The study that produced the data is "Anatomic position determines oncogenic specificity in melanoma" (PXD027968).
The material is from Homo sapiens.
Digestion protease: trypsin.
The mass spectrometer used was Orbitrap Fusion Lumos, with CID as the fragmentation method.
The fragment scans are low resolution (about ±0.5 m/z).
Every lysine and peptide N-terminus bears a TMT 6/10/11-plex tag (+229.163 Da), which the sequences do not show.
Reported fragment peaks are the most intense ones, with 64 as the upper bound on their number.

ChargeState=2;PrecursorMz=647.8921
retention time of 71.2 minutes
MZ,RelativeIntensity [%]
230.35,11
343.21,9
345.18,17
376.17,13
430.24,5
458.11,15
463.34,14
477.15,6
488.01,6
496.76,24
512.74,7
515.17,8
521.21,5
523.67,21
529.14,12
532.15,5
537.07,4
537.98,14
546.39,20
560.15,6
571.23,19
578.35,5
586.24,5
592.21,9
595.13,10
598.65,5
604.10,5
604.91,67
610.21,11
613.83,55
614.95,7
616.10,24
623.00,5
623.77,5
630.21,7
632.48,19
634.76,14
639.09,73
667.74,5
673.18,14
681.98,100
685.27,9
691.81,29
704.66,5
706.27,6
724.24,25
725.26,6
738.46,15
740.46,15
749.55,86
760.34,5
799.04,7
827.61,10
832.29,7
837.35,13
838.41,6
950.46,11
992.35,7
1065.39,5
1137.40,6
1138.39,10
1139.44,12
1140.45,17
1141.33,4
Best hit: DLINFSK
Reliability: 99%
Molecular formula: C54[13C]8H101N11[15N]2O16
Mass error: -0.1 ppm
Bond coverage: 6 of 6
Protein match: Son of sevenless homolog 2 (SOS2, Q07890)
Position in protein: 952-958
Species: Homo sapiens
Observed mass: 1293.770 Da
Residues the ladder does not order: none
Labelled peaks: 376.17 y(1); 463.34 y(2); 610.21 y(3); 724.24 y(4); 837.35 y(5); 950.46 y(6); 345.18 b(1); 458.11 b(2); 571.23 b(3); 685.27 b(4); 832.29 b(5); 592.21 y(3)-H2O; 706.27 y(4)-H2O; 430.24 a(2); 639.09 precursor-H2O²⁺; 725.26 y(4) 13C; 838.41 y(5) 13C